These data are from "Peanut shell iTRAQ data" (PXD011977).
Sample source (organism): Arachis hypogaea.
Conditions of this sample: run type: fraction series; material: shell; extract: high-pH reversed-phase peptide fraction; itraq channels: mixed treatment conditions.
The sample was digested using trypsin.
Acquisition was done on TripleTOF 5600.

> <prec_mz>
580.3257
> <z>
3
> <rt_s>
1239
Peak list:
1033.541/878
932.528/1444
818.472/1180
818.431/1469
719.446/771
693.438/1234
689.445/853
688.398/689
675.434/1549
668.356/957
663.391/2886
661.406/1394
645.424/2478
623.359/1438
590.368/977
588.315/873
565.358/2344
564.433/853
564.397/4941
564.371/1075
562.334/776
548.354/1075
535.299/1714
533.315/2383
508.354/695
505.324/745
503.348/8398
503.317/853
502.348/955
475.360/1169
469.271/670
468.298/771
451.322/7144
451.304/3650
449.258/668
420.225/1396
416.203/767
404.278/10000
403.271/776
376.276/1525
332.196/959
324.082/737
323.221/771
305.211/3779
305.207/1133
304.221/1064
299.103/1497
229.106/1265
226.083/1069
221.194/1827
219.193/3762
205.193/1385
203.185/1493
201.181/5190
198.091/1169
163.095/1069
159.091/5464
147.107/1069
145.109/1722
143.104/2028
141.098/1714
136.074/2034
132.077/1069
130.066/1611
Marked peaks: 451.322 is y1 +K[+304.2054], 564.397 is y2 +L, 693.438 is y3 +E, 668.356 is y8(2+), 404.278 is b1 +[+304.2054]-V, 503.348 is b2 +V, 689.445 is b3 +W, 818.472 is b4 +E, 932.528 is b5 +N, 675.434 is y3-H2O, 1033.541 is y6-NH3, 376.276 is a1, 475.360 is a2, 159.091 is immonium W, 305.211 is whole tag
Matches:
1. [+304.2054]-VVWENNELK[+304.2054] (prob. 0.99)
Molecular formula: C65[13C]14H127N19[15N]2O22
Monoisotopic mass: 1737.9875 Da
Share of listed intensity explained: 42%
Cleavages seen: 8 of 8
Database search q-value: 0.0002
Neutral mass: 1737.955 Da
Order not shown by the fragments: none